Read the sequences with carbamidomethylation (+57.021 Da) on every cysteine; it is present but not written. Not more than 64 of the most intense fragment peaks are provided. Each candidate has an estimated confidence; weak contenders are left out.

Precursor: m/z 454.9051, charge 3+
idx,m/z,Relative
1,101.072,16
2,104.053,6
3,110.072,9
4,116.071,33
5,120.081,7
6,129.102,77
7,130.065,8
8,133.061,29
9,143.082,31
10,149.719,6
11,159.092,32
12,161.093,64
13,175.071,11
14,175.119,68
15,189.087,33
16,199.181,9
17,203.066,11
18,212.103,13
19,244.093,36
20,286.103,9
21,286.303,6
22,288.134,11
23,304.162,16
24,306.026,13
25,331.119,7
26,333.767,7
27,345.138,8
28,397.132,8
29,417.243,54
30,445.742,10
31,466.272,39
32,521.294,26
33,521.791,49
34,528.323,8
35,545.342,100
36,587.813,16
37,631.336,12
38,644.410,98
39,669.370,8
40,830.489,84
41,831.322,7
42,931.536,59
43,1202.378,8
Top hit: TSDQTWVKLER - 99%
Intensity explained: 73%; Bond coverage: 9 of 10; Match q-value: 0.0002; Organism: Homo sapiens; Measured neutral mass: 1361.693 Da; Stretches of unproven order: D3-Q4
What each peak is:
- 101.072: imm(Q)
- 159.092: imm(W)
- 161.093: a2
- 175.071: internal SD-28
- 175.119: y1
- 189.087: b2
- 203.066: internal SD
- 244.093: internal DQ
- 286.103: b3-18
- 288.134: internal TW
- 304.162: y2
- 417.243: y3
- 466.272: y7^2+
- 521.294: y8-18^2+
- 521.791: y8-17^2+
- 545.342: y4
- 587.813: y9^2+
- 631.336: y10^2+
- 644.410: y5
- 830.489: y6
- 931.536: y7

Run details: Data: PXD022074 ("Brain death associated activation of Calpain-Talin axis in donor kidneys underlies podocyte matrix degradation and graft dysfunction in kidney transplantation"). Sample species: Homo sapiens. Sample details: run type: fraction series; material: kidney cortex biopsy, pooled; fraction: gel slice 03. The peptides come from proteins digested with trypsin. MS instrument: Q Exactive HF.